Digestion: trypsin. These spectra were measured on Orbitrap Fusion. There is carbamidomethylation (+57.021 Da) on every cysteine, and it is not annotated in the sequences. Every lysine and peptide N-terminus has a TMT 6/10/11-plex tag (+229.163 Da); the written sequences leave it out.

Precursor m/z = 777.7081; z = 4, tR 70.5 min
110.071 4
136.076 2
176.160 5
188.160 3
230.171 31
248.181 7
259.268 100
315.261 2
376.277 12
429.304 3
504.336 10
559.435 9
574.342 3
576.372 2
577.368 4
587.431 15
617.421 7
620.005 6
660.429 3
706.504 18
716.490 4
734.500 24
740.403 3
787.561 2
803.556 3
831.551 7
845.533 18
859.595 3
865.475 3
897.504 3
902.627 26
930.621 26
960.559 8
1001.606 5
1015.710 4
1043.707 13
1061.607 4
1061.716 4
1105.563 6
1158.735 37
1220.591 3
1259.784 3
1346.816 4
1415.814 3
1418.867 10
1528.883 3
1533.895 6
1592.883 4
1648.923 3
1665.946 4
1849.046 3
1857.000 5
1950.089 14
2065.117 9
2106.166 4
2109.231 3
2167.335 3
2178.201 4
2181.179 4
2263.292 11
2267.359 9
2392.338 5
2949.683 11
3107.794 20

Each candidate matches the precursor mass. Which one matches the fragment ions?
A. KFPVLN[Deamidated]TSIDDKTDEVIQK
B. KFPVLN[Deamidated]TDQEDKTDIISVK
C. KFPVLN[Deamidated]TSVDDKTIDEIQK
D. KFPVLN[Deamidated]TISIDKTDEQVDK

KFPVLN[Deamidated]TSIDDKTDEVIQK, listed as A. Matched b and y ions by option: 24 for A, 12 for B, 15 for C and 13 for D.

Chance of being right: 99%
Marked peaks: tag ion = 230.171; y1 = 376.277; y2 = 504.336; a1 = 559.435; int. DKT = 574.342; b1 = 587.431; y3 = 617.421; a2 = 706.504; y4 = 716.490; b2 = 734.500; a3 = 803.556; b3 = 831.551; y5 = 845.533; a4 = 902.627; b4 = 930.621; y6 = 960.559; a5 = 1015.710; b5 = 1043.707; y7 = 1061.607; b6 = 1158.735; b7 = 1259.784; b8 = 1346.816; y8 = 1418.867; y9 = 1533.895; y10 = 1648.923; y12 = 1849.046; y13 = 1950.089; y14 = 2065.117; y15 = 2178.201; b14 = 2263.292; b15 = 2392.338